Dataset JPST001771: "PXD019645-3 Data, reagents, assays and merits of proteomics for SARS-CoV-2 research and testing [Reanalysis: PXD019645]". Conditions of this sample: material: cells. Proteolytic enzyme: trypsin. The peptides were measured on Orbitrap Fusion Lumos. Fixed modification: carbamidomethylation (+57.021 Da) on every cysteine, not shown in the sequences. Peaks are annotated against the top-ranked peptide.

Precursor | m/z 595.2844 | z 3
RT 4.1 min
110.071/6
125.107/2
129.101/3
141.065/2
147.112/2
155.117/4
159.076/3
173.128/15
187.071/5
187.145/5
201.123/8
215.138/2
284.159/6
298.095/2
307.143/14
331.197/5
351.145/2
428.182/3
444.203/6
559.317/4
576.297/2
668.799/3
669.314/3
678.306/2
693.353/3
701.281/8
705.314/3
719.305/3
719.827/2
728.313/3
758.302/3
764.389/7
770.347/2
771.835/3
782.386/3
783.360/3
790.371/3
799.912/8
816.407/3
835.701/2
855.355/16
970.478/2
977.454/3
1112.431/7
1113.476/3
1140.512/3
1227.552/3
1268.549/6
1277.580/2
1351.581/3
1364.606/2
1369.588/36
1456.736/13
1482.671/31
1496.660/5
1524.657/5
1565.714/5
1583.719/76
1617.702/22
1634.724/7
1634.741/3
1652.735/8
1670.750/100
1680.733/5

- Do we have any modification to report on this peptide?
  The answer is no.

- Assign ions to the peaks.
  147.112 y_1 +K, 307.143 y_2 +C, 444.203 y_3 +H, 701.281 y_5 +PC, 351.145 y_5²⁺, 758.302 y_6 +G, 855.355 y_7 +P, 428.182 y_7²⁺, 1112.431 y_9 +PC, 1268.549 y_10 +R, 1369.588 y_11 +T, 1482.671 y_12 +L, 1583.719 y_13 +T, 1670.750 y_14 +S, 201.123 b_2 +LS, 129.101 y_1-H2O, 1351.581 y_11-H2O, 1565.714 y_13-H2O, 783.360 y_13-H2O²⁺, 1652.735 y_14-H2O, 284.159 b_3-H2O, 173.128 a_2, 187.145 internal TL-CO, 215.138 internal TL, 298.095 internal CH, 110.071 imm H

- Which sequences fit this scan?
  LSTLTRPCPGPCHCK (99%)

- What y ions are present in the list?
  y1, y2, y3, y5, y6, y7, y9, y10, y11, y12, y13 and y14.

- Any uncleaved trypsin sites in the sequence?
  There are none.

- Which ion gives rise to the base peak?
  The signal at m/z 1670.750 corresponds to y_14, namely the last 14 residues (STLTRPCPGPCHCK), charge 1+.